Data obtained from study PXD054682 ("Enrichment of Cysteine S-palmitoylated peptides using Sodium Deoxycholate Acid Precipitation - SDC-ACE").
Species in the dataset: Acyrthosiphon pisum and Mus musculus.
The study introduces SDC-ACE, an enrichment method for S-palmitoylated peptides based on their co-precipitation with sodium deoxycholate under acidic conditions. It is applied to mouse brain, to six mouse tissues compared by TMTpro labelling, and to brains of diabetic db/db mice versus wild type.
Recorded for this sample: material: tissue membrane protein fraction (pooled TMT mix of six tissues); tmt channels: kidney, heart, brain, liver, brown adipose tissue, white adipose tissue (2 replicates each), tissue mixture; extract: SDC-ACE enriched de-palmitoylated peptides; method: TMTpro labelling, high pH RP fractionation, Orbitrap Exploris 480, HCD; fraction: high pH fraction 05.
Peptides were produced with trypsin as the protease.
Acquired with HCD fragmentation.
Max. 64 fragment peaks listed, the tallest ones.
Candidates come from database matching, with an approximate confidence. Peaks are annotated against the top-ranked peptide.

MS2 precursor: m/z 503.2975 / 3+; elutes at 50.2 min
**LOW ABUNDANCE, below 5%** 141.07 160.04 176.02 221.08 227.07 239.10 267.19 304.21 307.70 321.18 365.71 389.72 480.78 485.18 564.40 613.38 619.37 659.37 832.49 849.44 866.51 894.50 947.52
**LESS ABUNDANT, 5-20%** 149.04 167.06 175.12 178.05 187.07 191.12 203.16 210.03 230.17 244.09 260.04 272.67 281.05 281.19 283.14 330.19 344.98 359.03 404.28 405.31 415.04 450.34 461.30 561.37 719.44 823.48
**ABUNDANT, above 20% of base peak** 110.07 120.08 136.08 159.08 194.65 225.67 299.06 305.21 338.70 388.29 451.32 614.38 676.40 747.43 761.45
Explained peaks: Imm-F = 120.08, Imm-Y = 136.08, internal DA-CO = 159.08, internal DA = 187.07, internal QD = 244.09, b2-NH3(2+) = 272.67, b2(2+) = 281.19, tag ion = 305.21, y2(2+) = 307.70, b3-NH3(2+) = 330.19, b3(2+) = 338.70, b4-NH3(2+) = 365.71, a1 = 405.31, y1 = 451.32, b2 = 561.37, y2 = 614.38, b3-NH3 = 659.37, b3 = 676.40, a4 = 719.44, b4 = 747.43, y3 = 761.45, y4 = 832.49, a5 = 866.51, b5 = 894.50, y5 = 947.52
Candidate sequences:
1) K(+304.21)QDAFYK(+304.21), probability 50%
2) (+304.21)-KQDAFYK(+304.21), probability 15%
The doubt is over which residue is modified.